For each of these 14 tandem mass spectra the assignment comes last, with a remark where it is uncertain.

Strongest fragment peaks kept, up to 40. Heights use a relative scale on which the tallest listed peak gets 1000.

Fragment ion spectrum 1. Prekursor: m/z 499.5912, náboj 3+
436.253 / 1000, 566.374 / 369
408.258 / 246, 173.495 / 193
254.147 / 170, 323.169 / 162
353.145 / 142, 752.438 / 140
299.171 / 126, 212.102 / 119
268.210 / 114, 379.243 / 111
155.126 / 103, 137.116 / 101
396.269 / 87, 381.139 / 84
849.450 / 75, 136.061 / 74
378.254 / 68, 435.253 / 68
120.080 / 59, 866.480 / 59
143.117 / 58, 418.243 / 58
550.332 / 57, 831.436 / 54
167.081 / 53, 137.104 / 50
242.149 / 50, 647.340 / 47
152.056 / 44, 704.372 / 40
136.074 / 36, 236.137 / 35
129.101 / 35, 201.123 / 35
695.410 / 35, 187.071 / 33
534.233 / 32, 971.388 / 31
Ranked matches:
  R(+10.01)SS(+79.97)LPNGEGLQLK(+8.01), leaning
  R(+10.01)S(+79.97)SLPNGEGLQLK(+8.01), doubtful
These differ only in where the modification sits.
Ion assignments (first sequence): y1-H2O (137.116); y1 (155.126); int GE (187.071); int PN (212.102); b2-H2O (236.137); int LQ (242.149); b2 (254.147); y2 (268.210); int GLQ (299.171); b3-H3PO4 (323.169); y3-H2O (378.254); y3-NH3 (379.243); y3 (396.269); b4-H3PO4 (436.253); b4 (534.233); y5 (566.374); b6-H3PO4 (647.340); y6 (695.410); b7-H3PO4 (704.372); y7 (752.438); y8-NH3 (849.450); y8 (866.480); b9-NH3 (971.388)

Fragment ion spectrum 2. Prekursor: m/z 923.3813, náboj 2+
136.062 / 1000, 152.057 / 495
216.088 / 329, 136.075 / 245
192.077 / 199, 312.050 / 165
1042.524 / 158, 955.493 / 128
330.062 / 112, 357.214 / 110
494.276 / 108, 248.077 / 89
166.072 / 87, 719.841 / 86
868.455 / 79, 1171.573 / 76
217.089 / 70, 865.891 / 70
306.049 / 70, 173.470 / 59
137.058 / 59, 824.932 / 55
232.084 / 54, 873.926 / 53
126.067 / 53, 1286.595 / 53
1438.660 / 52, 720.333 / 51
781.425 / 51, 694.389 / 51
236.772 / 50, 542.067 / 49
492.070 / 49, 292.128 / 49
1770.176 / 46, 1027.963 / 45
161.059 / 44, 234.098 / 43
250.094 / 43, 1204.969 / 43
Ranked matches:
  AGYS(+79.97)TDESSSSSLHATR(+10.01), leaning
  AGYST(+79.97)DESSSSSLHATR(+10.01), doubtful
These differ only in where the modification sits.
Ion assignments (first sequence): imm Y (136.075); b3 (292.128); y3 (357.214); y4 (494.276); y6 (694.389); y7 (781.425); y8 (868.455); y9 (955.493); y10 (1042.524); y11 (1171.573); y12 (1286.595)

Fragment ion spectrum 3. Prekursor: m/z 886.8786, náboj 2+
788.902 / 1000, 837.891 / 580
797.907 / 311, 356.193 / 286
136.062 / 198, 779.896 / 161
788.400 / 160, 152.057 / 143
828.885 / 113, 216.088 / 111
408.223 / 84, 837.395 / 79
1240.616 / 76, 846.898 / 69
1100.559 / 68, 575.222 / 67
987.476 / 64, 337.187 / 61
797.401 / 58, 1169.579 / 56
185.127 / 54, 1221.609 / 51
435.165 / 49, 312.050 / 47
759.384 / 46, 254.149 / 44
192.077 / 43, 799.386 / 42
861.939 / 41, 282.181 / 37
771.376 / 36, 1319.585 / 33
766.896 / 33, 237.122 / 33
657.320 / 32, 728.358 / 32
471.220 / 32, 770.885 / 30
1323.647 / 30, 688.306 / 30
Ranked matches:
  SR(+10.01)T(+79.97)AS(+79.97)LTSAASVDGNR(+10.01), fairly confident
  S(+79.97)R(+10.01)TAS(+79.97)LTSAASVDGNR(+10.01), doubtful
These differ only in where the modification sits.
Ion assignments (first sequence): y1 (185.127); b2-NH3 (237.122); b2 (254.149); b3-H3PO4 (337.187); y3 (356.193); b4-H3PO4 (408.223); b3 (435.165); y4 (471.220); b5-H3PO4 (575.222); y6 (657.320); b6-H3PO4 (688.306); y7 (728.358); precursor-H3PO4 2+ (837.891); y10 (987.476); y11 (1100.559); y12-H3PO4 (1169.579); y13-H3PO4 (1240.616); b13-H3PO4 (1319.585)

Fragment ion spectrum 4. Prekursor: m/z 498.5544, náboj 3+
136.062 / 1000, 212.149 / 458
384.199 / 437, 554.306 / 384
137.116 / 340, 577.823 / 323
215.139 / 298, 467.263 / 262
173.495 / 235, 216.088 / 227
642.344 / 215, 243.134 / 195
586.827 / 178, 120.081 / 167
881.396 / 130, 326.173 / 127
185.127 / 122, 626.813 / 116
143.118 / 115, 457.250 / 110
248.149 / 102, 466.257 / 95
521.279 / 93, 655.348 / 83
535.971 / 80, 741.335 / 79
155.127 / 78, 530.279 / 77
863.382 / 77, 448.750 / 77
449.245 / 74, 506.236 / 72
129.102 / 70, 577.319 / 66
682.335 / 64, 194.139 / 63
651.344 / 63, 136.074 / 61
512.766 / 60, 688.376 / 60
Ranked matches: no confident match

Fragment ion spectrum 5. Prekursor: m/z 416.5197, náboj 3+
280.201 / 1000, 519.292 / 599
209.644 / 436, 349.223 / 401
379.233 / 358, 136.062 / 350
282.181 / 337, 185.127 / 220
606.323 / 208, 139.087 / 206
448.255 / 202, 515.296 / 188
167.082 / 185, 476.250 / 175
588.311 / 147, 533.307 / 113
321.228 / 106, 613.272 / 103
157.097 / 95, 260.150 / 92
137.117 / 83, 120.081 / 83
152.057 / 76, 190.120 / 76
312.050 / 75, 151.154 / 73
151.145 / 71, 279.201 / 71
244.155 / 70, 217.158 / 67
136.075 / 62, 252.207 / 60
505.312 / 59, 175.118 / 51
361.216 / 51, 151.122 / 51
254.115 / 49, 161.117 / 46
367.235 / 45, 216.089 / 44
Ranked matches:
  R(+10.01)LS(+79.97)PSAS(+79.97)PPR(+10.01), fairly confident
Ion assignments: b3-H3PO4 2+ (175.118); y1 (185.127); y3 2+ (190.120); a2 (252.207); y5-H3PO4 2+ (260.150); b2 (280.201); y2 (282.181); b3-H3PO4 (349.223); y3 (379.233); y4-H3PO4 (448.255); y5-H3PO4 (519.292); b5-H3PO4 (533.307); y6-H3PO4 (606.323); b5-H2O (613.272)

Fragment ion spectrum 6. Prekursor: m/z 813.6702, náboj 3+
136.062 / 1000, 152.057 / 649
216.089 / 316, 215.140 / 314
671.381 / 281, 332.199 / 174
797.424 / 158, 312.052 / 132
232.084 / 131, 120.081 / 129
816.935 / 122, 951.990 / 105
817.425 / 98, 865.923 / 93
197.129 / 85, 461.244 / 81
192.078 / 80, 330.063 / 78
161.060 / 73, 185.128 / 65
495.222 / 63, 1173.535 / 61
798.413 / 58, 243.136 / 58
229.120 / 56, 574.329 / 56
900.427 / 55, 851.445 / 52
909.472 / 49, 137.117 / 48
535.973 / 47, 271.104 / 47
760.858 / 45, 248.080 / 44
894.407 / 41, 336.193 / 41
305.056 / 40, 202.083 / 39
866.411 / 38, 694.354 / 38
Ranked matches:
  ELSNS(+79.97)PLR(+10.01)ENS(+79.97)FGS(+79.97)PLEFR(+10.01), tentative
  ELS(+79.97)NSPLR(+10.01)ENS(+79.97)FGS(+79.97)PLEFR(+10.01), tentative
These differ only in where the modification sits.
Ion assignments (first sequence): imm F (120.081); y1 (185.128); a2 (215.140); b2 (243.136); y2 (332.199); y5 2+ (336.193); y3 (461.244); y4 (574.329); y5 (671.381); y12-H3PO4 2+ (760.858); y7-H3PO4 (797.424); y14-H3PO4 2+ (865.923); y14-H3PO4 2+ M+1 (866.411)

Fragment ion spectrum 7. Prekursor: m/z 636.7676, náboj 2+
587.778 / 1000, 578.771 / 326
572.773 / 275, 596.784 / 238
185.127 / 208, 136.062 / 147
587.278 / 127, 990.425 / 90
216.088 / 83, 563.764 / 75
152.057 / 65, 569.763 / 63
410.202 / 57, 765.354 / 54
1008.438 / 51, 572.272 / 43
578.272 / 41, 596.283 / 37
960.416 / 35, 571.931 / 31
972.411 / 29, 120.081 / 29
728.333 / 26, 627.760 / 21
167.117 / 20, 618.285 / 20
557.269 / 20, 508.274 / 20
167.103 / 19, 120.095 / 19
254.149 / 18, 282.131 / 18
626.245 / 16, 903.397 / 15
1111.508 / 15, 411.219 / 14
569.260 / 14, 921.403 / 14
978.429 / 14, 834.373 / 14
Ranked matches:
  R(+10.01)SSS(+79.97)FGNFDR(+10.01), leaning
  R(+10.01)SS(+79.97)SFGNFDR(+10.01), doubtful
These differ only in where the modification sits.
Ion assignments (first sequence): imm F (120.081); y1-H2O (167.117); y1 (185.127); b2 (254.149); b4-H3PO4 (410.202); b5-H3PO4 (557.269); precursor-H3PO4 2+ (587.778); y5 (618.285); precursor-H2O 2+ (627.760); b7-H3PO4 (728.333); y6 (765.354); y7-H3PO4 (834.373); y8-H3PO4 (921.403); b9-H3PO4 (990.425); y9-H3PO4 (1008.438)

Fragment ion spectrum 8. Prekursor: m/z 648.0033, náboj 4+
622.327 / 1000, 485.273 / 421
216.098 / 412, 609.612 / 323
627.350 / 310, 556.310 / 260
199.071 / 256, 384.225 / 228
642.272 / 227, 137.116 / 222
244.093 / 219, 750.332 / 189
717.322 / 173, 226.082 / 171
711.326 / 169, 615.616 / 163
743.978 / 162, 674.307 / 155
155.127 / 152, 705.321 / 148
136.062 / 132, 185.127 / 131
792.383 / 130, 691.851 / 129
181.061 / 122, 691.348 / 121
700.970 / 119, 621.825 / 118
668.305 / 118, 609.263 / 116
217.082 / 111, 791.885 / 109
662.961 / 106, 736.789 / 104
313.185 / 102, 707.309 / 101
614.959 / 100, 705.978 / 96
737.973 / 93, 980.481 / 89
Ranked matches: unknown

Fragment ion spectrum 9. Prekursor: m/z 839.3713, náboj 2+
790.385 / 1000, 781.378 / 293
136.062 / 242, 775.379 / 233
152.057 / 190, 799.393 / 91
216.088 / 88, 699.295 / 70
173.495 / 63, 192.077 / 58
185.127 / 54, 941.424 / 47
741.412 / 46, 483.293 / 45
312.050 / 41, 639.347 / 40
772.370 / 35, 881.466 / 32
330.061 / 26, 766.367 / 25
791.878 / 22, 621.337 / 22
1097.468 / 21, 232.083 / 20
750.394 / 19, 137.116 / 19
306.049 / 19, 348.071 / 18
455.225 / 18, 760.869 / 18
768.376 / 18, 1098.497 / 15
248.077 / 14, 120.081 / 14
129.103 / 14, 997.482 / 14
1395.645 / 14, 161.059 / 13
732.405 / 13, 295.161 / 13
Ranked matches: no peptide assigned

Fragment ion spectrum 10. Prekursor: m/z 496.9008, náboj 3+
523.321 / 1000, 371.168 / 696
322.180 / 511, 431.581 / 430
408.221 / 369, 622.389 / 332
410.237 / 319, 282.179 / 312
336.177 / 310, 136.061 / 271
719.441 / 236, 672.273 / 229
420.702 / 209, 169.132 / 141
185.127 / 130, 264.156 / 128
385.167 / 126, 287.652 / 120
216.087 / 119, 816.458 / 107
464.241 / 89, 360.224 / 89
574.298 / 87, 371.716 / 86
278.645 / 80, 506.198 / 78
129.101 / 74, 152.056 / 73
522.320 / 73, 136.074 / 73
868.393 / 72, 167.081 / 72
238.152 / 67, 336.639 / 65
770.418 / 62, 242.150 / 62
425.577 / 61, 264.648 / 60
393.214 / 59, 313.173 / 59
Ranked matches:
  AR(+10.01)ST(+79.97)PS(+79.97)PVLQPR(+10.01), tentative
  AR(+10.01)S(+79.97)TPS(+79.97)PVLQPR(+10.01), tentative
These differ only in where the modification sits.
Ion assignments (first sequence): y1 (185.127); b2 (238.152); int LQ (242.150); y2 (282.179); b6-H3PO4 2+ (336.639); y6 2+ (360.224); b7-H3PO4 2+ (385.167); y3-NH3 (393.214); b4-H3PO4 (408.221); y3 (410.237); precursor-H3PO4 3+ (464.241); b4 (506.198); y4 (523.321); y5 (622.389); b6-H3PO4 (672.273); y6 (719.441); b8-H3PO4 (868.393)

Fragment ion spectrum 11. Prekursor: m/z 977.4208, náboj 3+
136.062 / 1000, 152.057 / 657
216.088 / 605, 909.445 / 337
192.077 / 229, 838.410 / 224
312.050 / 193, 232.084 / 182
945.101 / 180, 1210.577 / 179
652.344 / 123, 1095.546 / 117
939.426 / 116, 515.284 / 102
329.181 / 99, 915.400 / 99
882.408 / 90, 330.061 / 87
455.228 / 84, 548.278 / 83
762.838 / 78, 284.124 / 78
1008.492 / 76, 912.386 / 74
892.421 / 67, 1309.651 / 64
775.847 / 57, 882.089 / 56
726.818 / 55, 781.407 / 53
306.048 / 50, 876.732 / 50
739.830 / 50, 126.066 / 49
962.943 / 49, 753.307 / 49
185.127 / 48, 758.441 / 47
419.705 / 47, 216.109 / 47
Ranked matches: no reliable match

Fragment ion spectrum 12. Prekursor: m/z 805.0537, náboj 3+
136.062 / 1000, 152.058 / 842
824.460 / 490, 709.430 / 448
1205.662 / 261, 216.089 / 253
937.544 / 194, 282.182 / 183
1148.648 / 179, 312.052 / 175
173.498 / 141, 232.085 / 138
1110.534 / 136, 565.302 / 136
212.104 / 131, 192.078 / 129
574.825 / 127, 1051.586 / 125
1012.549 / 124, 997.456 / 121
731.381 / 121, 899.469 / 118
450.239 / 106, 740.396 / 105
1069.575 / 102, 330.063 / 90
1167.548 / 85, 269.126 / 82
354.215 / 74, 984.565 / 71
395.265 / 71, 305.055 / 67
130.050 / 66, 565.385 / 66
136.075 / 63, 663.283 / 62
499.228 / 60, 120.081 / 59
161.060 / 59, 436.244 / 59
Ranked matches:
  S(+79.97)ISR(+10.01)EPS(+79.97)PALGPNLDGSGLLPR(+10.01), tentative
  SIS(+79.97)R(+10.01)EPS(+79.97)PALGPNLDGSGLLPR(+10.01), tentative
These differ only in where the modification sits.
Ion assignments (first sequence): int PN (212.104); int GPN (269.126); y2 (282.182); y3 (395.265); b9-H3PO4 2+ (499.228); b5-H3PO4 (565.302); y11 2+ (574.825); b5 (663.283); y7 (709.430); y8 (824.460); y9 (937.544); b9-H3PO4 (997.456); y10 (1051.586); b10-H3PO4 (1110.534); y11 (1148.648); b11-H3PO4 (1167.548); y12 (1205.662)

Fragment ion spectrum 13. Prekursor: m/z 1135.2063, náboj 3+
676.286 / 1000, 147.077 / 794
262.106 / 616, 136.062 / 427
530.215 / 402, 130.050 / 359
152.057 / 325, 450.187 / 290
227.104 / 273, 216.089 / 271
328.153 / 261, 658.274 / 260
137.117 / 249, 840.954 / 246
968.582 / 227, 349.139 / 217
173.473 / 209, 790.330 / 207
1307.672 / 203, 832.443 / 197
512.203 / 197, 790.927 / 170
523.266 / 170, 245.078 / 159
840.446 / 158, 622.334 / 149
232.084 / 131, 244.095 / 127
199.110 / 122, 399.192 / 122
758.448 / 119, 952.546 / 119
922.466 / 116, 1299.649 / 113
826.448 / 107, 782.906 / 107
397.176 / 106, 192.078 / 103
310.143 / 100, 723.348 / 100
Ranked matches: unidentified

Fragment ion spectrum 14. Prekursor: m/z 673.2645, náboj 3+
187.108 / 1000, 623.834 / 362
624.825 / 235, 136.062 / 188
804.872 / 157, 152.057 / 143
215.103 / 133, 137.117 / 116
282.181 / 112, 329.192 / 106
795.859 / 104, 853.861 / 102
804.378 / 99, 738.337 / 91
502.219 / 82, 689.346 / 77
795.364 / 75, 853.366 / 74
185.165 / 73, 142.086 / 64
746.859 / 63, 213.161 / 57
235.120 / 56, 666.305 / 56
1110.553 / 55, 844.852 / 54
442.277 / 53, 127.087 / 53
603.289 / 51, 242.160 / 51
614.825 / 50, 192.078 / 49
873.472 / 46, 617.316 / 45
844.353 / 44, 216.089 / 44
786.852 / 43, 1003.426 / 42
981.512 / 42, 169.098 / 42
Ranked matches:
  DVDDGSGS(+79.97)PHS(+79.97)PHQLSSK(+8.01), fairly confident
Ion assignments: y1-H2O (137.117); a2 (187.108); b2 (215.103); int PH (235.120); y2 (242.160); y3 (329.192); y4 (442.277); y10 2+ (603.289); y12-H3PO4 2+ (666.305); y14-H3PO4 2+ (738.337); y16-H3PO4 2+ (853.366); y16-H3PO4 2+ M+1 (853.861); y8-H3PO4 (873.472)

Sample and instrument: Species sampled: Homo sapiens. Instrument used: Orbitrap Fusion.